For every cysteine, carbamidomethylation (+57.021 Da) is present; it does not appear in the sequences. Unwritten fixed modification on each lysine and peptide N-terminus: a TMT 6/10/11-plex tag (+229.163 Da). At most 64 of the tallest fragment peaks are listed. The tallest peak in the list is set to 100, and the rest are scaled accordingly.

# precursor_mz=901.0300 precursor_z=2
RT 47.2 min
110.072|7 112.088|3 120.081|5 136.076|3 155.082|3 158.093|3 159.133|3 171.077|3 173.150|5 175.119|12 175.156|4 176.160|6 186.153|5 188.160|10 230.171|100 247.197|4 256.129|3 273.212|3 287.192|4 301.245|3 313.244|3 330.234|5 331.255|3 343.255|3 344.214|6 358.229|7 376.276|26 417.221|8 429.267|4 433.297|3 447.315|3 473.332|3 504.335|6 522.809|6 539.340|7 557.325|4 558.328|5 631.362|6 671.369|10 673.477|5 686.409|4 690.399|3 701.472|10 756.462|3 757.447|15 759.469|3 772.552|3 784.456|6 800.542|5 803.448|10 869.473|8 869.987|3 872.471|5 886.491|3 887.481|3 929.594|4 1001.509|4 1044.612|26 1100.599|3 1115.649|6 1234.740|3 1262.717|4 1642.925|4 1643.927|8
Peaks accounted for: [(376.276, "y1"), (539.340, "y2"), (686.409, "y3"), (757.447, "y4"), (872.471, "y5"), (1001.509, "y6"), (344.214, "b1"), (701.472, "b2"), (800.542, "b3"), (1044.612, "b5"), (522.809, "b5++"), (1115.649, "b6"), (558.328, "b6++"), (1262.717, "b7"), (673.477, "a2"), (772.552, "a3"), (120.081, "Imm-F"), (136.076, "Imm-Y"), (230.171, "cleaved tag")]
Proposed sequence: NKVEDAFYK
Posterior probability: 99%
Mods: only the fixed ones
Elemental formula: C75[13C]12H136N15[15N]3O22
Share of listed intensity explained: 54%
Bond coverage: 8 of 8
Stretches of unproven order: none

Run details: Sample source (organism): Mus musculus. Recorded for this sample: material: skeletal muscle. Proteins were subjected to digestion with trypsin. Instrument | Q Exactive HF.